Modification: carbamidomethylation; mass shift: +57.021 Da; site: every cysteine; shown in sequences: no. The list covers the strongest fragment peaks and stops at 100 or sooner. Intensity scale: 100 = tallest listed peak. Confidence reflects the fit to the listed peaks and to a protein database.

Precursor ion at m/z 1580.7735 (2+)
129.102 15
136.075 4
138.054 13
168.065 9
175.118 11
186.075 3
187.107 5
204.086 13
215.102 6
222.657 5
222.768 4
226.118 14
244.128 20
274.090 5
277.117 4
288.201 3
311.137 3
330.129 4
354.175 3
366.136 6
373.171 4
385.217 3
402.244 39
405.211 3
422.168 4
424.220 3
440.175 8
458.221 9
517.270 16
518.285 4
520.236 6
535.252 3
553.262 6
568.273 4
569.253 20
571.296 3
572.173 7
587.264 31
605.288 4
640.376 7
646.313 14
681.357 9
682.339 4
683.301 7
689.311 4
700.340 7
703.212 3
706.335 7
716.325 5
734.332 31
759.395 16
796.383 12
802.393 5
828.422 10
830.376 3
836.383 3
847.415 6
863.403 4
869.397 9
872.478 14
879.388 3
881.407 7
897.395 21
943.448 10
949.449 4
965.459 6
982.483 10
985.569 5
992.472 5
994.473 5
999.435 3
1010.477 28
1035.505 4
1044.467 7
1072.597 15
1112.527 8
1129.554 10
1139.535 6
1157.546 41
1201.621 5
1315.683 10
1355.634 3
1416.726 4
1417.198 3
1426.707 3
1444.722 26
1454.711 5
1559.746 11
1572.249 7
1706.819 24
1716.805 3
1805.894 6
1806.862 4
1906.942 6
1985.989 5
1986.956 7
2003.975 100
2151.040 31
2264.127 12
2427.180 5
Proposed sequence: DVDKEFYLFPTVFDENESLLLEDNIR
Assignment confidence: confident
Formula: C144H214N32O48 | Share of listed intensity explained: 72% | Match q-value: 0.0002 | Protein match: Ceruloplasmin (CP, P00450) | Species: Homo sapiens | Order not fixed by the main ion series: D1-V2, N16-E17
Explained peaks: 175.118: y1; 288.201: y2; 402.244: y3; 517.270: y4; 646.313: y5; 759.395: y6; 872.478: y7; 985.569: y8; 1072.597: y9; 1315.683: y11; 1444.722: y12; 1559.746: y13; 1706.819: y14; 1805.894: y15; 1906.942: y16; 2003.975: y17; 2151.040: y18; 2264.127: y19; 2427.180: y20; 215.102: b2; 330.129: b3; 458.221: b4; 587.264: b5; 734.332: b6; 897.395: b7; 1010.477: b8; 1157.546: b9; 1355.634: b11; 1454.711: b12; 1716.805: b14; 385.217: y3-NH3; 1426.707: y12-H2O; 1985.989: y17-H2O; 1986.956: y17-NH3; 569.253: b5-H2O; 716.325: b6-H2O; 879.388: b7-H2O; 992.472: b8-H2O; 1139.535: b9-H2O; 187.107: a2; 706.335: a6; 869.397: a7; 982.483: a8; 1129.554: a9; 1572.249: precursor-NH3^2; 244.128: int(DK); 277.117: int(EF); 311.137: int(FY); 373.171: int(DKE); 405.211: int(KEF); 424.220: int(FYL); 520.236: int(DKEF); 553.262: int(EFYL); 568.273: int(KEFY); 689.311: int(PTVFDE); 136.075: imm. Y

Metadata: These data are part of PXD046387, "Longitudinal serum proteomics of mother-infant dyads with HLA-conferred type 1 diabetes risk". The sample was prepared from Homo sapiens. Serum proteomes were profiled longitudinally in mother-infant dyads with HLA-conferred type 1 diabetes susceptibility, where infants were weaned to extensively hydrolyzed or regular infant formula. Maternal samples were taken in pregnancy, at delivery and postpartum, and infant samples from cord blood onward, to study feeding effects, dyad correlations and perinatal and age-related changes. Conditions of this sample: material: serum; clinical group: HLA-conferred type 1 diabetes risk; time: time of delivery. Proteolysis was carried out with trypsin. Instrument: Q Exactive HF; fragmentation: HCD.